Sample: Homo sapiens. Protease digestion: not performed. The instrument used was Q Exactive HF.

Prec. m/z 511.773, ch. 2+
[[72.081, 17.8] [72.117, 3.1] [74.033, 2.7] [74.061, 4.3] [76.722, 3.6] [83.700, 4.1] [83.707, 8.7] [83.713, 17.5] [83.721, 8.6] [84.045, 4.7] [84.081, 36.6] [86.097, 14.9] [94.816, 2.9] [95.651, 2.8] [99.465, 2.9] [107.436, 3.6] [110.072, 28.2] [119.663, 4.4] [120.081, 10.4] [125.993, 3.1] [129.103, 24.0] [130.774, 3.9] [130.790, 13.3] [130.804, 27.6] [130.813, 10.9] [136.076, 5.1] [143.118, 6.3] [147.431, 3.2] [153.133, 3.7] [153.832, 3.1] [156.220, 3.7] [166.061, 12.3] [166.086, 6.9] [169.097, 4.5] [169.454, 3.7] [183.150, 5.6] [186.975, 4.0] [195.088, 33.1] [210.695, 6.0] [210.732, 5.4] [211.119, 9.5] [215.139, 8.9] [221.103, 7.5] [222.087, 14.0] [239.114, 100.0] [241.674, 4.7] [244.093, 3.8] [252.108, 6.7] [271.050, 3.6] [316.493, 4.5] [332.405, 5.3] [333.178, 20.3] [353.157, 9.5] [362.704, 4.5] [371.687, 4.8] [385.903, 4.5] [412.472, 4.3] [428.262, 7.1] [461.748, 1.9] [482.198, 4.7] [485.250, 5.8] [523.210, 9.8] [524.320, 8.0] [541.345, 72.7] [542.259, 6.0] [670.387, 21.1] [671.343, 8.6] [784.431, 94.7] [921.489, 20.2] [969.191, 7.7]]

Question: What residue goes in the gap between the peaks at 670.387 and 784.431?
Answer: The separation is 114.044, consistent with asparagine (N) at residue mass 114.043.

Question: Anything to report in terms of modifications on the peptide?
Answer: No.

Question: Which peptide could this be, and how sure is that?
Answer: THNEPGVRL, 99%

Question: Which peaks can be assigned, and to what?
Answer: b2+ = 239.114, y7+ = 784.431, y5+ = 541.345, immonium H = 110.072, y6+ = 670.387, y8+ = 921.489, immonium V = 72.081, immonium L/I = 86.097, b3+ = 353.157, a2+ = 211.119, y5-NH3+ = 524.320, b2-H2O+ = 221.103, int(HN) = 252.108, immonium E-H2O = 84.045, b4+ = 482.198, a1+ = 74.061, int(NE) = 244.093